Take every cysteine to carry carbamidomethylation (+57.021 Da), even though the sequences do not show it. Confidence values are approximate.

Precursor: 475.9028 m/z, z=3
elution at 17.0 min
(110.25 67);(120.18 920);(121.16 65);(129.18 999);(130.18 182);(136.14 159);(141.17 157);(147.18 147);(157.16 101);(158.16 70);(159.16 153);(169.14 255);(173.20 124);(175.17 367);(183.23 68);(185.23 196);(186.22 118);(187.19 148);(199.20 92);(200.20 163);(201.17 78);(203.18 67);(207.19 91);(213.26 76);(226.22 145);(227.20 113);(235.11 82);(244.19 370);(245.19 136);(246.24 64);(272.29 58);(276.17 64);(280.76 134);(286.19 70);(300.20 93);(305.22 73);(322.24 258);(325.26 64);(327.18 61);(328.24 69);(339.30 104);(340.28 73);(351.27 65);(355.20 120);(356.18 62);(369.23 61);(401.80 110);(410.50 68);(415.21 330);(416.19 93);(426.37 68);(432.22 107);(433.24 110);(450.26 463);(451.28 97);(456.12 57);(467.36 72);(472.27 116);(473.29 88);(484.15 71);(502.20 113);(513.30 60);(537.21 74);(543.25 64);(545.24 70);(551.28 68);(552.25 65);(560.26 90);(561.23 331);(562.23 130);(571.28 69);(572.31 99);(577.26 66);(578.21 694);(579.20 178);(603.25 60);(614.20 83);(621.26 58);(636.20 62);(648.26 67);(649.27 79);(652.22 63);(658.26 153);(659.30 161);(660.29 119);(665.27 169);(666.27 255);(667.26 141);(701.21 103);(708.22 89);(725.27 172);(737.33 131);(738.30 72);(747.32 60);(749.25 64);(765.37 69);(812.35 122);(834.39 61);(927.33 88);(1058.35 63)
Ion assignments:
mz,ion
175.17,y1 +R
322.24,y2 +F
450.26,y3 +Q
578.21,y4 +Q
725.27,y5 +F
812.35,y6 +S
927.33,y7 +D
200.20,b2 +AK
157.16,y1-H2O
305.22,y2-NH3
432.22,y3-H2O
433.24,y3-NH3
183.23,b2-NH3
614.20,b6 or y10²⁺
120.18,F immonium
451.28,y3+i
579.20,y4+i
Potential peptides:
1) AKPAMDSFQQFR (prob. 0.98)
Elemental formula: C63H96N18O18S
Calculated mass: 1424.6871 Da
Explained intensity: 29%
Cleavages seen: 8 of 11
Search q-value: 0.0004
Protein match: Homeotic protein female sterile (fs(1)h, P13709)
Location: 1667-1678
Observed mass: 1424.687 Da

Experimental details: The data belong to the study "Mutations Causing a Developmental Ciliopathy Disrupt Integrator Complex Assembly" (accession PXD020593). Species in the dataset: Drosophila melanogaster and Homo sapiens. Nuclear extracts, anti-FLAG agarose immunoprecipitation, S-Trap digestion with trypsin; nanoLC-MS/MS on C18 PepMap column, Orbitrap Fusion, positive mode top-speed DDA with ion-trap CID MS/MS, label free. Experimental condition: strain: S2. Protease for the digest: trypsin. The measurements were made on Orbitrap Fusion. MS2 resolution: low (0.5 m/z tolerance).